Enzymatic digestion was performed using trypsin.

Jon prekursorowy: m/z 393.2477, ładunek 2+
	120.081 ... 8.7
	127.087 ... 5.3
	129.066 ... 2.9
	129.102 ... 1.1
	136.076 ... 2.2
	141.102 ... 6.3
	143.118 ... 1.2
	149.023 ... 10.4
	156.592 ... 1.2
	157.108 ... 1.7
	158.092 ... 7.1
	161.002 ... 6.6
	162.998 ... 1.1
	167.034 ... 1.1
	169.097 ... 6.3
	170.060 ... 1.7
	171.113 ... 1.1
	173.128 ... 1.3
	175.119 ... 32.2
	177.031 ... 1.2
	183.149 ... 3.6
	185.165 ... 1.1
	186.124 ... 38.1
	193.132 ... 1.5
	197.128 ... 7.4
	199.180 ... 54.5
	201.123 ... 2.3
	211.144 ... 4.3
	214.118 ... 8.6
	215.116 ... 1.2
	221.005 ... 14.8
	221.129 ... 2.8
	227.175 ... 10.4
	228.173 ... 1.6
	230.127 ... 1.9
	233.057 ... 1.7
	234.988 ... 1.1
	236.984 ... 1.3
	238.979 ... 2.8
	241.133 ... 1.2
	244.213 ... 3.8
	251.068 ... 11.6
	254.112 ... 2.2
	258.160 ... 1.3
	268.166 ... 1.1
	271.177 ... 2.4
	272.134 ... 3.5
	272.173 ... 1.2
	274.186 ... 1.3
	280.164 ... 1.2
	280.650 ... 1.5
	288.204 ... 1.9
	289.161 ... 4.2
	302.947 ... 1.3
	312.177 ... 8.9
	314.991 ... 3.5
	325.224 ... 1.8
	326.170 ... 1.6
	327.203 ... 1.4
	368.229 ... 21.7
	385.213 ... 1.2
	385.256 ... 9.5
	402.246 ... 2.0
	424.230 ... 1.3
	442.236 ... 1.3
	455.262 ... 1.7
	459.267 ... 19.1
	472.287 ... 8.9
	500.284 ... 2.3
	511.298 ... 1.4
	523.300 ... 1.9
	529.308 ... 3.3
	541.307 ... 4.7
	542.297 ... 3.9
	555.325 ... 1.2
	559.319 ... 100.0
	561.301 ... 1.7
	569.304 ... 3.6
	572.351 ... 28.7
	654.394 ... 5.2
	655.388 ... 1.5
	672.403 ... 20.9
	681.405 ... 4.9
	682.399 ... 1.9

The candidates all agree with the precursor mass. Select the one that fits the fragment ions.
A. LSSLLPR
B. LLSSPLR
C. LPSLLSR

Option B: LLSSPLR. b and y ions matched in the spectrum: 5 for A, 8 for B and 3 for C.

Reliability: very strong
Peak labels: 157.108 is y1-H2O; 158.092 is y1-NH3; 173.128 is int. LS-CO; 175.119 is y1; 183.149 is int. PL-CO; 199.180 is a2; 201.123 is int. LS; 211.144 is int. PL; 227.175 is b2; 271.177 is y2-NH3; 280.164 is y5++; 288.204 is y2; 368.229 is y3-NH3; 385.256 is y3; 455.262 is y4-NH3; 472.287 is y4; 541.307 is y5-H2O; 542.297 is y5-NH3; 559.319 is y5; 654.394 is y6-H2O; 672.403 is y6
Probably mixed in: NVLGIGGR, charge 2, m/z 393.24; its peaks: 214.118 is b2; 289.161 is y3; 327.203 is b3; 402.246 is y4; 459.267 is y5; 572.351 is y6